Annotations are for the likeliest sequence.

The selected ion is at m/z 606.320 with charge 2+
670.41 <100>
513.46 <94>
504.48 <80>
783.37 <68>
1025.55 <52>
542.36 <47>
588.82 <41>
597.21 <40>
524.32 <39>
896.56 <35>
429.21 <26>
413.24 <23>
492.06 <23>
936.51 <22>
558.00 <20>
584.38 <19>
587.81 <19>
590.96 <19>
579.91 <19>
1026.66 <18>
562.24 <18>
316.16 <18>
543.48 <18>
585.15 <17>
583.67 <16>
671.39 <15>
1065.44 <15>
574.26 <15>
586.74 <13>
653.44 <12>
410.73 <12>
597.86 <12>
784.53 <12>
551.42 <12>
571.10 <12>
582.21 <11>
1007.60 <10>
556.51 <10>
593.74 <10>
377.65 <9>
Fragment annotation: y_3 at 413.24 | y_6 at 783.37 | y_7 at 896.56 | y_8 at 1025.55 | y_8++ at 513.46 | b_3 at 316.16 | b_4 at 429.21 | b_8 at 936.51 | b_9 at 1065.44 | y_8-H2O++ at 504.48 | b_5-H2O or y_4-H2O at 524.32 | b_5 or y_4 at 542.36 | y_5 or b_6 at 670.41 | parent-H2O++ at 597.21 | y_6 isotope at 784.53 | y_8 isotope at 1026.66
Possible identities:
1) SVELLQEHEK: confident, 99%
Modified residues: none
Elemental formula: C52H86N14O19
Protein's organism: Trypanosoma brucei
Order not fixed by the main ion series: S1-V2, L5-E7

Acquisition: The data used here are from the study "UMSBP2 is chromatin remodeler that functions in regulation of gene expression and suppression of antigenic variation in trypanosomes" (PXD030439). The sample comes from Trypanosoma brucei. Conditions of this sample: material: cell lysate; treatment: affinity pull-down with TbUMSBP2 bait; extract: high-salt eluate, SDS-PAGE gel band, tryptic digest. The proteins had been digested by trypsin. The peptide ions were fragmented by CID; the mass spectrometer was LTQ Orbitrap. Fragment tolerance: 0.5 m/z.